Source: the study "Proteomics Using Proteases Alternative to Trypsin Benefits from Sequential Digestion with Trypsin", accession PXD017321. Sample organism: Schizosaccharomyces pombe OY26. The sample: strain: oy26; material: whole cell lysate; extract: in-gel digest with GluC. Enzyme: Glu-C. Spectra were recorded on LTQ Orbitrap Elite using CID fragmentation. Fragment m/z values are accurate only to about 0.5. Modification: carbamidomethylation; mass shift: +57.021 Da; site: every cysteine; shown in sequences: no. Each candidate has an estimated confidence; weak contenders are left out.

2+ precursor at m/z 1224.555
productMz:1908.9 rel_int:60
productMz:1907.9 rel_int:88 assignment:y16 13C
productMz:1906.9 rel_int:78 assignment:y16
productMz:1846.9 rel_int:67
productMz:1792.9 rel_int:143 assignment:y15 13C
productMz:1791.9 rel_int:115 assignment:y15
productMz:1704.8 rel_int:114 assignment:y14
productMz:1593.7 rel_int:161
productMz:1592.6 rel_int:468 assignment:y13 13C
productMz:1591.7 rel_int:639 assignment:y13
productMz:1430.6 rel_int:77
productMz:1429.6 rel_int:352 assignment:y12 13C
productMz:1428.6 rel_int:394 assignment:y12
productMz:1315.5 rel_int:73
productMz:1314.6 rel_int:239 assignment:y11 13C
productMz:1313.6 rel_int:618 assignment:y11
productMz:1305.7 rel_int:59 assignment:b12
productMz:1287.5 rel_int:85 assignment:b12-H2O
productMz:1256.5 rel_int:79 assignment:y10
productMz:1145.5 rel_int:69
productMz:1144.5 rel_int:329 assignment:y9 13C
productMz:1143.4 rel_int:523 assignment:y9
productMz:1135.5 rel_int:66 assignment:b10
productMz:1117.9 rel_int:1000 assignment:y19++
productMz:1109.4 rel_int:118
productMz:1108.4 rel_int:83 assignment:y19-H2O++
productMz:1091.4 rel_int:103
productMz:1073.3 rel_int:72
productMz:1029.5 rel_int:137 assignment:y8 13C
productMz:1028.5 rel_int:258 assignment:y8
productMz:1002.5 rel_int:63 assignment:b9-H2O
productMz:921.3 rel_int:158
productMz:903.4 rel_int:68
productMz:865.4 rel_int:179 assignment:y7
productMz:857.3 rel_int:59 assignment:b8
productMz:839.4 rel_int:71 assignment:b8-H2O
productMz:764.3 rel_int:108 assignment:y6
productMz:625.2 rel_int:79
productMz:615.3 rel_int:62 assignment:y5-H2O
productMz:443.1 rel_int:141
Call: LTPTEDSIYDGIDYTMEDLKE 99%
Modifications: none
Monoisotopic mass: 2447.0938 Da
Matched intensity: 84%
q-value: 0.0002
Source protein: Cys-Gly metallodipeptidase dug1 (dug1, Q9P6I2)
Location: 270-290
Taxon: Schizosaccharomyces pombe
Stretches of unproven order: L1-T2, P3-E5, M16-E21